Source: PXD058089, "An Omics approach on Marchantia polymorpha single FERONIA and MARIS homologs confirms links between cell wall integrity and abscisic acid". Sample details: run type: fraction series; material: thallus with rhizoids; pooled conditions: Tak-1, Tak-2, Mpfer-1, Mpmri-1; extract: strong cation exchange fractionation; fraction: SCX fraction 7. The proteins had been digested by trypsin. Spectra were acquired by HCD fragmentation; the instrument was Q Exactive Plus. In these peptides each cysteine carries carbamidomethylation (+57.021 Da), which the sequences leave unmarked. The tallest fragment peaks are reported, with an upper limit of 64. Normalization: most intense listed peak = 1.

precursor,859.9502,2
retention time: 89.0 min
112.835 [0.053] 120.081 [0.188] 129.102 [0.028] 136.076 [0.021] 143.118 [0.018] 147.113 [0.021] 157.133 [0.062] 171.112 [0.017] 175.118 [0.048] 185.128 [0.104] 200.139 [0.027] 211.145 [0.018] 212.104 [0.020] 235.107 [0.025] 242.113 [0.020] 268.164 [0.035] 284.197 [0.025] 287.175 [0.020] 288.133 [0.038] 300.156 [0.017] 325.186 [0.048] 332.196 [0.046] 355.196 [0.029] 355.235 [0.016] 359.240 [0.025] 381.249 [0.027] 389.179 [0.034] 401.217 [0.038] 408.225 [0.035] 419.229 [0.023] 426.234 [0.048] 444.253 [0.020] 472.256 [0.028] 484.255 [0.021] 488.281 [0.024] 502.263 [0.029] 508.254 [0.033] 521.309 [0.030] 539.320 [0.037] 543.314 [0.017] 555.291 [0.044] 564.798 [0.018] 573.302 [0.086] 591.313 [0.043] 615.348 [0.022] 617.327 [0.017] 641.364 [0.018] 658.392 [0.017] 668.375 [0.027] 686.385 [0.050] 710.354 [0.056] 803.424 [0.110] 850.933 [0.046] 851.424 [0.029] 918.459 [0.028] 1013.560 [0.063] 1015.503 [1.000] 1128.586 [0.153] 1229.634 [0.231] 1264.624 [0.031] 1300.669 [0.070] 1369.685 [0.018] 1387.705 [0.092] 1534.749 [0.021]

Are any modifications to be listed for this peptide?
Negative.

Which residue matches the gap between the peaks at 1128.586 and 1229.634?
The match is threonine (T): gap 101.048, residue mass 101.048.

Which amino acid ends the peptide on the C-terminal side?
R (arginine).

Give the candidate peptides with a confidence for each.
ALFSATLPDSVEELAR
Match probability: 99%
Also possible: nothing close

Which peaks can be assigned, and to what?
imm(F) (120.081); a2 (157.133); y1 (175.118); b2 (185.128); internal LP (211.145); internal FS (235.107); b3 (332.196); y3 (359.240); b4-H2O (401.217); b4 (419.229); b5-H2O (472.256); y4 (488.281); y9++ (508.254); y10++ (564.798); b6-H2O (573.302); b6 (591.313); y5 (617.327); b7-H2O (686.385); y7 (803.424); y8 (918.459); y9 (1015.503); y10 (1128.586); y11 (1229.634); y12 (1300.669); y13-H2O (1369.685); y13 (1387.705)

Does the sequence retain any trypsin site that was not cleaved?
Zero missed sites.

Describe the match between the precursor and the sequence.
The calculated m/z equals 859.9516; accordingly, the error equals -1.6 ppm.

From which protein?
RNA helicase (AXG93_40s1050, A0A176WBM6), residues 325 to 340 (other genes whose proteins hold it: 1).